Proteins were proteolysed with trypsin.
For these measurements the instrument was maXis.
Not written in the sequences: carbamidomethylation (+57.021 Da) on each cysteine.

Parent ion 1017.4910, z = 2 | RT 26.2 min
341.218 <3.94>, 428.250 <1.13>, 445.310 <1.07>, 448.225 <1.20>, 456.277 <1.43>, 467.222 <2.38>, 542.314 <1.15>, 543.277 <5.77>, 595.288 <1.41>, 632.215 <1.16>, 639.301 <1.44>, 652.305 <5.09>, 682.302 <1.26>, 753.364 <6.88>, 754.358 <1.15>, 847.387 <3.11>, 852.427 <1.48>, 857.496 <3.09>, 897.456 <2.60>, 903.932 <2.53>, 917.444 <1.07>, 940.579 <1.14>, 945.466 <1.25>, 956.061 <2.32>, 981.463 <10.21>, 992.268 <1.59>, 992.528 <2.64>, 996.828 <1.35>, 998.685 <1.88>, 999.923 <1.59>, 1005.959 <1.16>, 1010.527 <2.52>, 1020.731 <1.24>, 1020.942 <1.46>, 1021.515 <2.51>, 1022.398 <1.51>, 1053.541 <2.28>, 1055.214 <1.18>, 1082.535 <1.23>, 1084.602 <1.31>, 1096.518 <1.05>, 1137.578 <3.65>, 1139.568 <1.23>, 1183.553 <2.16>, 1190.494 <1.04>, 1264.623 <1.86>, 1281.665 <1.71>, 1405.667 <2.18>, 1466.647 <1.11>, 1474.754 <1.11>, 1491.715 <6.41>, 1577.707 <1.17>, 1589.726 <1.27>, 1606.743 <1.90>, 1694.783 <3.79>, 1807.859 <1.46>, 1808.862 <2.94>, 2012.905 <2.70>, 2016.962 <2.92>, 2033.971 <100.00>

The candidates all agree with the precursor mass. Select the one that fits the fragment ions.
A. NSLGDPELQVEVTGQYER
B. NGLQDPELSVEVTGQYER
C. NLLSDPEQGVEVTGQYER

C, i.e. NLLSDPEQGVEVTGQYER.

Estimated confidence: 0.99
Fragment ions: b3 341.218 | b4 428.250 | y3 467.222 | b5 543.277 | y4 595.288 | y5 652.305 | y6 753.364 | y15++ 847.387 | y7 852.427 | y16++ 903.932 | y8 981.463 | b10 1053.541 | b12-NH3 1264.623 | y13 1491.715 | y14-NH3 1589.726 | y14 1606.743 | precursor 2033.971